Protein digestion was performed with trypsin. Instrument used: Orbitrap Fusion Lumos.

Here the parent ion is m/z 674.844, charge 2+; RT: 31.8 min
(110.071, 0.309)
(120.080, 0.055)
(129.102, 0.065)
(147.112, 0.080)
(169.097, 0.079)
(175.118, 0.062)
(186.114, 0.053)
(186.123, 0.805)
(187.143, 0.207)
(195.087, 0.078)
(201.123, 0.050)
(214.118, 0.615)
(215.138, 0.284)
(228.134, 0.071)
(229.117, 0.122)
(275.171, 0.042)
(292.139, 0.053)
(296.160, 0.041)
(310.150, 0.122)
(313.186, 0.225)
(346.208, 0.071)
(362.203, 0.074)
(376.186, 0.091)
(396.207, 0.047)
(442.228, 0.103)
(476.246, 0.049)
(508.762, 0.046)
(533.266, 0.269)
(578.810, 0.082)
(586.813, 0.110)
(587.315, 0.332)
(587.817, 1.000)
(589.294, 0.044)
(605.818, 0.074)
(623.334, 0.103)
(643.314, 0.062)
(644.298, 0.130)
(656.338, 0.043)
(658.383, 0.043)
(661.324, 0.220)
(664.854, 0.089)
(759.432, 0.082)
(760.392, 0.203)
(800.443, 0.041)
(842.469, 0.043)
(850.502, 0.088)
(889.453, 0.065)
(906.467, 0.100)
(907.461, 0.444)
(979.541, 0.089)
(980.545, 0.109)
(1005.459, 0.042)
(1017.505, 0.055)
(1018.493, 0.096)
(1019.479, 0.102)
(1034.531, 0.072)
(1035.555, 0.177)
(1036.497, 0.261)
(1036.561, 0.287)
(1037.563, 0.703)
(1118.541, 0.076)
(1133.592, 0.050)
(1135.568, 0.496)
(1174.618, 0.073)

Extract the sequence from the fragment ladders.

The precursor sits at m/z 674.844 with charge 2+, so the neutral mass is 1347.673 Da.

y ladder (C-terminus first), start = water + proton (19.018):
y1 147.112: +128.094 = K
y3 362.203: +215.091 = a gap, perhaps N + T, or Q + S
y4 476.246: +114.043 = N
y5 533.266: +57.020 = G
y6 661.324: +128.058 = Q
y7 760.392: +99.068 = V
y8 907.461: +147.069 = F
y9 1036.497: +129.036 = E
y10 1135.568: +99.071 = V
Mass difference, last y ion to MH+: 213.11 = a gap, perhaps G + R, or N + V

The b ions, taken from the N-terminus, build up from a proton (1.007):
b2 214.118: +213.111 = a gap, perhaps G + R, or N + V
b3 313.186: +99.068 = V
b4 442.228: +129.042 = E
b5 589.294: +147.066 = F

These steps get as far as [213.111]VEFVQGN[215.091]K, leaving the gaps open.

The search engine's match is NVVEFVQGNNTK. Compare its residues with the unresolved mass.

213.111 = NV (calculated 213.111)
215.091 = NT (calculated 215.091)
The whole peptide comes to 1347.678 Da, against 1347.673 measured.

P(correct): 0.99
Peak identities:
* 186.123 = a2
* 214.118 = b2
* 1135.568 = y10
* 907.461 = y8
* 533.266 = y5
* 1036.497 = y9
* 313.186 = b3
* 661.324 = y6
* 760.392 = y7
* 644.298 = y6-NH3
* 229.117 = int(VE)
* 442.228 = b4
* 1019.479 = y9-NH3
* 1018.493 = y9-H2O
* 376.186 = int(VEF)
* 147.112 = y1
* 1118.541 = y10-NH3
* 362.203 = y3
* 228.134 = int(VQ)
* 129.102 = y1-H2O
* 889.453 = y8-H2O
* 643.314 = y6-H2O
* 120.080 = imm. F
* 201.123 = int(VE-CO)
* 476.246 = y4
* 589.294 = b5
* 296.160 = b3-NH3
Probable second peptide in the scan: TLVQM(ox)TAQLAQK, 2+, precursor 674.37. Ions: b2 215.138, y2 275.171, y3 346.208, y6 658.383, y7 759.432, y8 906.467, y9 1034.531, y10 1133.592